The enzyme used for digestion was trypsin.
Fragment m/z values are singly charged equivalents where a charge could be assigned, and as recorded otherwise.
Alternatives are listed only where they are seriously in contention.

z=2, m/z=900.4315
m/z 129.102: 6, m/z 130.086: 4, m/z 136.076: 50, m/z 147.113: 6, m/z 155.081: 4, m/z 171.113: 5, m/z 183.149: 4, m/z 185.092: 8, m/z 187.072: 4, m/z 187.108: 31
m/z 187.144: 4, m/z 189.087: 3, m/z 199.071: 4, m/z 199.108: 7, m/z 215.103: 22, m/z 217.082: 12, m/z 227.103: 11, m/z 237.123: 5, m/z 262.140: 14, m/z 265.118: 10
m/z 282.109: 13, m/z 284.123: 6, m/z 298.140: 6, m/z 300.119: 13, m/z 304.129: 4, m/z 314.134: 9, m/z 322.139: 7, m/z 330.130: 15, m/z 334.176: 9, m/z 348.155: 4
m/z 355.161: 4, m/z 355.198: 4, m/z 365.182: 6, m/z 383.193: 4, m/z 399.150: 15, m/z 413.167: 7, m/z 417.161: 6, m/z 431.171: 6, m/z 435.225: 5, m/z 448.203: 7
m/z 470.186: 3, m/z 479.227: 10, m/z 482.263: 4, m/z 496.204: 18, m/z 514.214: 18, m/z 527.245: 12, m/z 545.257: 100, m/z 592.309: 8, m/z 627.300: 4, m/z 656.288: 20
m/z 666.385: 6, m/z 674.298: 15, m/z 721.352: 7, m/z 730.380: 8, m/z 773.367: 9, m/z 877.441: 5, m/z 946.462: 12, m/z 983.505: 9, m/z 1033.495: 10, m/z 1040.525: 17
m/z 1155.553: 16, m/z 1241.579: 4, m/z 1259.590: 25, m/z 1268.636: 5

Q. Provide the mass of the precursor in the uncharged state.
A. First m/z − 1.00728, then × 2: 1798.848 Da.

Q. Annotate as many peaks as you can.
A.
- y(1)-H2O, 129.102
- y(1)-NH3, 130.086
- y(1), 147.113
- internal GP, 155.081
- internal GE, 187.072
- a(2), 187.108
- internal DT-CO, 189.087
- internal DT-H2O, 199.071
- internal EP-CO, 199.108
- b(2), 215.103
- internal DT, 217.082
- internal EP, 227.103
- y(2), 262.140
- internal EPG, 284.123
- b(3), 330.130
- internal IDGP, 383.193
- internal PGED, 399.150
- b(4)-H2O, 413.167
- y(4), 448.203
- b(5)-H2O, 514.214
- y(5)-H2O, 527.245
- y(5), 545.257
- b(6)-H2O, 627.300
- y(6)-H2O, 656.288
- y(6), 674.298
- y(7), 773.367
- y(9), 983.505
- y(10), 1040.525
- y(11), 1155.553
- y(12), 1268.636

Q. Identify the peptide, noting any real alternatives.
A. DVDTTIDGPIVEPGEDK
How sure: near certain

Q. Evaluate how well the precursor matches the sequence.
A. m/z (calc) = 900.4309; error = +0.7 ppm.